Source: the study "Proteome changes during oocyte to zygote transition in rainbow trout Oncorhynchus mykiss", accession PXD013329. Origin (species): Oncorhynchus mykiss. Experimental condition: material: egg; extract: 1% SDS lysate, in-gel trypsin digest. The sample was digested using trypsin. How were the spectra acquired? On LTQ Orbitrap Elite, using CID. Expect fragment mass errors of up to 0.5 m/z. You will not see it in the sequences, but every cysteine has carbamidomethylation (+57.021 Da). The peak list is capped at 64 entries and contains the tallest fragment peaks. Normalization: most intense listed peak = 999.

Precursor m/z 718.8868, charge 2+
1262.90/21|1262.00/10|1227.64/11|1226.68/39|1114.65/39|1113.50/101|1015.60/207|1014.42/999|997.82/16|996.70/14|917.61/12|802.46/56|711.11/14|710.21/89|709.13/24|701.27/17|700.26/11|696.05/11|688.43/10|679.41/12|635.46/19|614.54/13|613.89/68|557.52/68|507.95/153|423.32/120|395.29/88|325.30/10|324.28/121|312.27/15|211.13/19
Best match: PIIVPDNNYVHR
Reliability: high
Elemental formula: C65H101N19O18
Theoretical neutral mass: 1435.7572 Da
Precursor error: +1.3 ppm
Intensity explained: 92%
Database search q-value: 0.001
Measured neutral mass: 1435.759 Da
Cleavage: one end was not made by the enzyme
Residues whose order the peaks leave open: P1-I2, P5-D6, N8-V10
Peak identities: y8 at 1014.42; y8 iso1 at 1015.60; y8^2 at 507.95; b3 at 324.28; b4 at 423.32; y9 at 1113.50; precursor-18^2 at 710.21; a4 at 395.29; y9^2 at 557.52; y10^2 at 613.89; y6 at 802.46; y9 iso1 at 1114.65; y10 at 1226.68; b11 at 1262.90; b6 at 635.46; y2 at 312.27; y10 iso1 at 1227.64; y5 at 688.43